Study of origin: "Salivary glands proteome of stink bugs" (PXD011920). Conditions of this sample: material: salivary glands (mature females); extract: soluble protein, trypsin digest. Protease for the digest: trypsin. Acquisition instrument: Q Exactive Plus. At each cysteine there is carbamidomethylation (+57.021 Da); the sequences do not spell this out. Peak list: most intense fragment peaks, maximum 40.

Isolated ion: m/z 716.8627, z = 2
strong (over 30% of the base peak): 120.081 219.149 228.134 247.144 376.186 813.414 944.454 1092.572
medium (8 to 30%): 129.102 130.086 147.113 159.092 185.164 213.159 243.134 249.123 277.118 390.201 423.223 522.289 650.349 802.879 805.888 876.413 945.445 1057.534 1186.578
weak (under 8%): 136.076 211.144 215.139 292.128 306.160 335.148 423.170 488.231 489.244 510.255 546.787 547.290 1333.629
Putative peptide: VFELMYQVFEK
Conf.: 0.80
Could also be: VFEIMYQVFEK, 0.15
Fragment matches for the first candidate:
120.081 imm(F)
129.102 y1-H2O
130.086 y1-NH3
136.076 imm(Y)
147.113 y1
215.139 internal-EL-CO
219.149 a2
228.134 internal-QV
243.134 internal-EL
247.144 b2
249.123 internal-FE-CO
277.118 internal-FE
292.128 internal-YQ
376.186 b3
390.201 internal-FEL
423.170 internal-MYQ
423.223 y3
522.289 y4
650.349 y5
813.414 y6
944.454 y7
1057.534 y8
1186.578 y9